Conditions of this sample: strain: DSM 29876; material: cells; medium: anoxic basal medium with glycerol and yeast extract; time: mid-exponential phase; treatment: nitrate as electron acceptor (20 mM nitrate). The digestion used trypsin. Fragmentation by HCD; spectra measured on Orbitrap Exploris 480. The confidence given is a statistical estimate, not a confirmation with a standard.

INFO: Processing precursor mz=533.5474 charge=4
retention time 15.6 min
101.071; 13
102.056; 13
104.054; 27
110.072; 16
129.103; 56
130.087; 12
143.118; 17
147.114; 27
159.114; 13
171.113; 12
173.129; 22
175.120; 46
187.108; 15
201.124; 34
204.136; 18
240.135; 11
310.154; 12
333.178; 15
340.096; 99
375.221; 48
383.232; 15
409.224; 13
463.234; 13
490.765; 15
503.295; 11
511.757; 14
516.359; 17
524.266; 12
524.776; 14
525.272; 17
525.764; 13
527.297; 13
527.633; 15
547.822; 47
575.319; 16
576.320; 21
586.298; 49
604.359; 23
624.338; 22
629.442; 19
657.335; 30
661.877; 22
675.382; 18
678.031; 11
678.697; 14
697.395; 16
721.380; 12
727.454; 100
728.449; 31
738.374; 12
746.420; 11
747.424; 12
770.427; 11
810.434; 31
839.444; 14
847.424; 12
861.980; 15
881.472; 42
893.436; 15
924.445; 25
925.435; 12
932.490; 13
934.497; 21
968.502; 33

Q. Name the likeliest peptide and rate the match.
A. VATHVTEADIAEQHIGIAKK 99%

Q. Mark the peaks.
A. imm(Q) (101.071), imm(E) (102.056), imm(H) (110.072), y1-H2O (129.103), y1-NH3 (130.087), a2 (143.118), y1 (147.114), b2 (171.113), ATH internal (310.154), b4 (409.224), y9-H2O(2+) (503.295), y5 (516.359), y10(2+) (547.822), y11(2+) (604.359), y6 (629.442), y12(2+) (661.877), y19(3+) (678.031), y13(2+) (697.395), b7 (738.374), y16(2+) (861.980), b9 (924.445)

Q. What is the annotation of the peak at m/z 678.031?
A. The m/z 678.031 peak is y19(3+), meaning the last 19 residues (ATHVTEADIAEQHIGIAKK), charge 3+.

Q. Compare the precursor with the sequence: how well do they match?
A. That is an error of +8.0 ppm, since the calculated m/z is 533.5431.

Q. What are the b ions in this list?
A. b2, b4, b7 and b9.

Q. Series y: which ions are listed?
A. y1, y5, y6, y10, y11, y12, y13, y16 and y19.